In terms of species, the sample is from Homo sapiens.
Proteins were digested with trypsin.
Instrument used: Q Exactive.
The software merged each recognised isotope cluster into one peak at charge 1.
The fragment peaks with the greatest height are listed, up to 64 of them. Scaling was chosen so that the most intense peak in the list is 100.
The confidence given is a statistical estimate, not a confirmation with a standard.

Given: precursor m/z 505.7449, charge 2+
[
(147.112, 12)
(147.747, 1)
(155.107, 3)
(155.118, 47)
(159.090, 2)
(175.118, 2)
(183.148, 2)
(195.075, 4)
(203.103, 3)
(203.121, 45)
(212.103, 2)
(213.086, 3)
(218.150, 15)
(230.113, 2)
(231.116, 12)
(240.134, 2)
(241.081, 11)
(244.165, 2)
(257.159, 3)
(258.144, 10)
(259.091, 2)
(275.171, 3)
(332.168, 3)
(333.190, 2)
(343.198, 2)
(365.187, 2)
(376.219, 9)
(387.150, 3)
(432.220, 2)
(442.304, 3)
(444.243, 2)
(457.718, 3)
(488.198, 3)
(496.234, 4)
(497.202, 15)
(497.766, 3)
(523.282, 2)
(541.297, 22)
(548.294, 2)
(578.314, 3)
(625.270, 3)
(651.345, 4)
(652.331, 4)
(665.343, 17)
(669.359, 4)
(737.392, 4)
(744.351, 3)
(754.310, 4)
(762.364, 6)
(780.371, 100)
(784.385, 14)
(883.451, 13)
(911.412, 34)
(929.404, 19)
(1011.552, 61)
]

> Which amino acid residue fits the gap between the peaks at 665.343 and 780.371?
Delta = 115.028; match: aspartate (D) (residue mass 115.027).

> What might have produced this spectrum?
VMDSTTTQK (confidence 0.99)

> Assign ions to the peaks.
* 147.112 = y1
* 203.103 = internal TT
* 203.121 = a2
* 212.103 = internal TQ-H2O
* 230.113 = internal TQ
* 231.116 = b2
* 257.159 = y2-H2O
* 258.144 = y2-NH3
* 275.171 = y2
* 376.219 = y3
* 578.314 = y5
* 665.343 = y6
* 762.364 = y7-H2O
* 780.371 = y7
* 911.412 = y8

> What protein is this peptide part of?
Pre-mRNA-processing-splicing factor 8 (PRPF8, Q6P2Q9), residues 1651 to 1659.

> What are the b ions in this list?
b2.